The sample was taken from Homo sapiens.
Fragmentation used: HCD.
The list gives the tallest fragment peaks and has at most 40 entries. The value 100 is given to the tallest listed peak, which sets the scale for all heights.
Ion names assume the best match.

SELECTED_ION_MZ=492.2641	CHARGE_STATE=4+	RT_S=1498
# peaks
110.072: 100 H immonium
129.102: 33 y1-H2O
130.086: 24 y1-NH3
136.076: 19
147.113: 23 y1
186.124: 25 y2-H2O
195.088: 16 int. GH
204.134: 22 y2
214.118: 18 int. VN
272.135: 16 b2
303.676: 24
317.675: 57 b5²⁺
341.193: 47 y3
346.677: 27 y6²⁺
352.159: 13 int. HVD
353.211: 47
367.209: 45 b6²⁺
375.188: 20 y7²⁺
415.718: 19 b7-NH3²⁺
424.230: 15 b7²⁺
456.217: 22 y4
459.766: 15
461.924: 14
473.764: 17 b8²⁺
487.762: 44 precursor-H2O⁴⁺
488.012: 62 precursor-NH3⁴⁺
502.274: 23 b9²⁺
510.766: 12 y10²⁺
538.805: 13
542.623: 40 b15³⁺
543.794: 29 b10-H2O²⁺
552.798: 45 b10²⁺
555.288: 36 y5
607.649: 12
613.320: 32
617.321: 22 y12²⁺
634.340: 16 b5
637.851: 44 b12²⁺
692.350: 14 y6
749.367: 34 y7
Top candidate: RDKPHVNVGTIGHVDHGK
Confidence: high
Modified residues: none | Chemical formula: C84H136N30O25 | Theoretical neutral mass: 1965.0293 Da | Share of listed intensity explained: 85% | Bonds covered: 14 of 17 | Protein: Elongation factor Tu, mitochondrial (TUFM, P49411) | Residues: 56-73 | Organism: Homo sapiens | Precursor neutral mass: 1965.027 Da | Order taken from the database: R1-D2, K3-H5